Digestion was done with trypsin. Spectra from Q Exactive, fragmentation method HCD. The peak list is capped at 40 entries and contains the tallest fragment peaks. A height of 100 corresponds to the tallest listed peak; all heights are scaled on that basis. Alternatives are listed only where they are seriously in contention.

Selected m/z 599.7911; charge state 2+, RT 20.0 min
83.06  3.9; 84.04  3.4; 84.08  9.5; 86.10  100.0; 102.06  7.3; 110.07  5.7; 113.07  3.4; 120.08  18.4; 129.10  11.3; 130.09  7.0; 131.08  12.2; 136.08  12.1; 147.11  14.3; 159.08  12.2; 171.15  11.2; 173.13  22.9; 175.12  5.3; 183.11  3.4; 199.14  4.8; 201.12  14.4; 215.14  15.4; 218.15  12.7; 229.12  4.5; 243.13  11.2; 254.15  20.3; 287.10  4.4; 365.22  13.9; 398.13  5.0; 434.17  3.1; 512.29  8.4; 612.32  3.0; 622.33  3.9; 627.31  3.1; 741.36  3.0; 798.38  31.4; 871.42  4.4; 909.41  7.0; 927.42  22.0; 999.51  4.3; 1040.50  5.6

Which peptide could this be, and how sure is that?
ASLEGNDFFAK (secure)

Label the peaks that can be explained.
147.11 -> y1, 218.15 -> y2, 365.22 -> y3, 512.29 -> y4, 627.31 -> y5, 741.36 -> y6, 798.38 -> y7, 927.42 -> y8, 1040.50 -> y9, 159.08 -> b2, 129.10 -> y1-H2O, 130.09 -> y1-NH3, 201.12 -> y2-NH3, 909.41 -> y8-H2O, 254.15 -> b3-H2O, 131.08 -> a2, 215.14 -> int(LE-CO), 243.13 -> int(LE), 287.10 -> int(GND), 434.17 -> int(GNDF), 84.04 -> imm. E-H2O, 84.08 -> imm. K-NH3, 86.10 -> imm. L/I, 102.06 -> imm. E, 120.08 -> imm. F

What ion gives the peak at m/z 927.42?
m/z 927.42 is assigned as y8, that is, the last 8 residues (EGNDFFAK), charge 1+.

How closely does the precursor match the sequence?
The theoretical value, m/z 599.7906, yields a relative error of +0.9 ppm.

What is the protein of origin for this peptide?
NADH dehydrogenase (Quinone) (Cthe_0341, A3DCA0, Acetivibrio thermocellus), residues 103 to 113.